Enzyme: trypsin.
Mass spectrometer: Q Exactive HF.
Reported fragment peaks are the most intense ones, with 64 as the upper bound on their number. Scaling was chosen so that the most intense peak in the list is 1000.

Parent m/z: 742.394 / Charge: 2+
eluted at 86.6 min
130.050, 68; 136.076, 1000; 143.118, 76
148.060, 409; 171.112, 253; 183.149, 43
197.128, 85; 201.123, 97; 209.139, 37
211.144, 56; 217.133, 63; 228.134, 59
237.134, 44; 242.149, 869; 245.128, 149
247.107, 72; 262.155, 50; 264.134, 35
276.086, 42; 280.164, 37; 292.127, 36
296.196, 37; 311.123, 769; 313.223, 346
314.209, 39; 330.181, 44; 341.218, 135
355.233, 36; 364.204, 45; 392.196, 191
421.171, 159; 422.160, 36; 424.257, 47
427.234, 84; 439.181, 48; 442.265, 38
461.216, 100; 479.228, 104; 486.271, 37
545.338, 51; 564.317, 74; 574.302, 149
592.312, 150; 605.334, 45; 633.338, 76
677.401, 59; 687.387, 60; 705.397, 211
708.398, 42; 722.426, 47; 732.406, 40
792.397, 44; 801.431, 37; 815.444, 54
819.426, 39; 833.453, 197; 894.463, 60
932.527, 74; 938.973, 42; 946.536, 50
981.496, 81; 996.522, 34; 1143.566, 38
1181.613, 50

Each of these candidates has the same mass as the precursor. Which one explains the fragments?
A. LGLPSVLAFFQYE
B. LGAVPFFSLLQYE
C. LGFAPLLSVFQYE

B - LGAVPFFSLLQYE.

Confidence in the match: 99%
Peak identities: 148.060 y1, 311.123 y2, 439.181 y3, 1143.566 y9, 171.112 b2, 242.149 b3, 341.218 b4, 732.406 b7, 932.527 b9, 130.050 y1-H2O, 421.171 y3-H2O, 422.160 y3-NH3, 801.431 b8-H2O, 143.118 a2, 313.223 a4, 197.128 internal VP, 201.123 internal SL, 217.133 internal PF-CO, 228.134 internal GAV, 245.128 internal PF, 264.134 internal QY-CO, 292.127 internal QY, 296.196 internal SLL-H2O, 314.209 internal SLL, 355.233 internal LLQ, 392.196 internal PFF, 442.265 internal SLLQ, 479.228 internal PFFS, 592.312 internal PFFSL, 705.397 internal PFFSLL, 136.076 Y immonium